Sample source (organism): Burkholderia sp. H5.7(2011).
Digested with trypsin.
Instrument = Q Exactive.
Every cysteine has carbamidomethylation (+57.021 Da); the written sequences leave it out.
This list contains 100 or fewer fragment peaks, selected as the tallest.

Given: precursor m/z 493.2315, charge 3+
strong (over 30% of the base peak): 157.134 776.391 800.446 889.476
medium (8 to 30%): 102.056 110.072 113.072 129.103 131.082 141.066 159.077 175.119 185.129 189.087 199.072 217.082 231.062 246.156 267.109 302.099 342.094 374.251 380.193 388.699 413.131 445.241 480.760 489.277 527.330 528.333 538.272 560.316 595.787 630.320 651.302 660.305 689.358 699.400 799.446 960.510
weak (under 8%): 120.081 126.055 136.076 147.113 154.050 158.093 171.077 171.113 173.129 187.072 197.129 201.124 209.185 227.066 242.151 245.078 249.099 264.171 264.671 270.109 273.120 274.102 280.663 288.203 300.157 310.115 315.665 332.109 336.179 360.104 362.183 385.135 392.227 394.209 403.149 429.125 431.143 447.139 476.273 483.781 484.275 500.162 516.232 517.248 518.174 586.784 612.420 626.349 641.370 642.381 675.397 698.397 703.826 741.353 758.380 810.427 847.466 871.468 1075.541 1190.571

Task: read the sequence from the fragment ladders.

The precursor m/z of 493.2315 at charge 3+ translates to a neutral mass of 1476.673 Da.

For the y series, read from the C-terminus and start from water plus a proton (19.018):
y1 175.119: +156.101 = R
y2 246.156: +71.037 = A
y3 374.251: +128.095 = K
y4 489.277: +115.026 = D
y5 560.316: +71.039 = A
y6 689.358: +129.042 = E
y7 776.391: +87.033 = S
y8 889.476: +113.085 = L/I
y9 960.510: +71.034 = A
y10 1075.541: +115.031 = D
y11 1190.571: +115.030 = D
MH+ - last y ion: 287.11 = a gap that may be T + W (this step gives no order)

b series, N-terminal end first, starting from the mass of a proton (1.007):
b2 159.077: +158.070 = a gap that may be A + S, or G + T (this step gives no order)
b4 403.149: +244.072 = a gap that may be D + E, or M(+15.99) + P (this step gives no order)
b5 518.174: +115.025 = D

Between the cleavages of b 159.077 and y 1190.571, by the precursor mass: 129.04 = E

Putting the steps together: [158.070 Da]EDDALSEADKAR. This is not a full sequence. Any L could be I.

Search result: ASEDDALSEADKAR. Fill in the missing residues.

The gap of 158.070 is AS, calculated 158.069.
Whole peptide: calculated 1476.669 Da, measured 1476.673.

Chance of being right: 99%
What each peak is:
- 102.056: imm E
- 131.082: a2
- 141.066: b2-H2O
- 157.134: int(AL-CO)
- 158.093: y1-NH3
- 159.077: b2
- 173.129: int(LS-CO)
- 175.119: y1
- 185.129: int(AL)
- 187.072: int(DA)
- 189.087: int(SE-CO)
- 199.072: int(SE-H2O)
- 201.124: int(LS)
- 217.082: int(SE)
- 227.066: int(ED-H2O)
- 231.062: int(DD)
- 245.078: int(ED)
- 246.156: y2
- 270.109: b3-H2O
- 280.663: y5^2
- 300.157: int(DAL)
- 302.099: int(DDA)
- 332.109: int(SED)
- 336.179: y6-H2O^2
- 342.094: int(EDD-H2O)
- 360.104: int(EDD)
- 374.251: y3
- 385.135: b4-H2O
- 388.699: y7^2
- 403.149: b4
- 431.143: int(EDDA)
- 445.241: y8^2
- 447.139: int(SEDD)
- 480.760: y9^2
- 489.277: y4
- 500.162: b5-H2O
- 518.174: b5
- 538.272: y10^2
- 560.316: y5
- 586.784: y11-H2O^2
- 595.787: y11^2
- 651.302: y12-H2O^2
- 660.305: y12^2
- 689.358: y6
- 703.826: y13^2
- 758.380: y7-H2O
- 776.391: y7
- 871.468: y8-H2O
- 889.476: y8
- 960.510: y9
- 1075.541: y10
- 1190.571: y11